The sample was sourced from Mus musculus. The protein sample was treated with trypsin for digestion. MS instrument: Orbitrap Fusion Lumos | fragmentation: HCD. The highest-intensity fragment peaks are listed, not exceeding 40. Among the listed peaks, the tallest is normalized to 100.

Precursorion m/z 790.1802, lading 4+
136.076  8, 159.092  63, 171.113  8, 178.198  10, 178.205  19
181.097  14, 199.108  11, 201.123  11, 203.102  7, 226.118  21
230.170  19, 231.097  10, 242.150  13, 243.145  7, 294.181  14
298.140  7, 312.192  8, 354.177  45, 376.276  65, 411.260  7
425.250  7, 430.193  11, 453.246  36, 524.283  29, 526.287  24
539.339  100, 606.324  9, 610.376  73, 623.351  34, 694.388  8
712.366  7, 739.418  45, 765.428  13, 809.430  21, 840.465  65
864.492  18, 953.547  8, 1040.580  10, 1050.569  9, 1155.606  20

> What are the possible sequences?
IQPQQVAVWPTLVDINSLDSLTEAYK[+229.1629]
Reliability: 0.99

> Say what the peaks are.
y(2) = 539.339 | y(3) = 610.376 | y(1) = 376.276 | y(5) = 840.465 | immonium W = 159.092 | internal QPQ = 354.177 | y(4) = 739.418 | internal PQQV = 453.246 | internal PQQVAV = 623.351 | internal PQQVA = 524.283 | internal PTLVD = 526.287 | internal QP = 226.118 | y(8) = 1155.606 | whole tag = 230.170 | b(8) = 864.492 | internal PTL-H2O = 294.181 | internal PT-H2O = 181.097 | b(2) = 242.150 | b(7) = 765.428 | internal SL = 201.123 | internal DINS = 430.193 | internal PT = 199.108 | y(7) = 1040.580 | internal TE = 231.097 | b(9) = 1050.569 | internal VA = 171.113 | b(6) = 694.388 | internal PTL = 312.192 | y(6) = 953.547 | immonium Y = 136.076 | internal PTLV = 411.260 | internal TE-CO = 203.102

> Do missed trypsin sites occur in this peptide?
None.

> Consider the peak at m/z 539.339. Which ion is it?
The ion y(2) gives the peak at m/z 539.339; it corresponds to the last 2 residues (YK), charge 1+.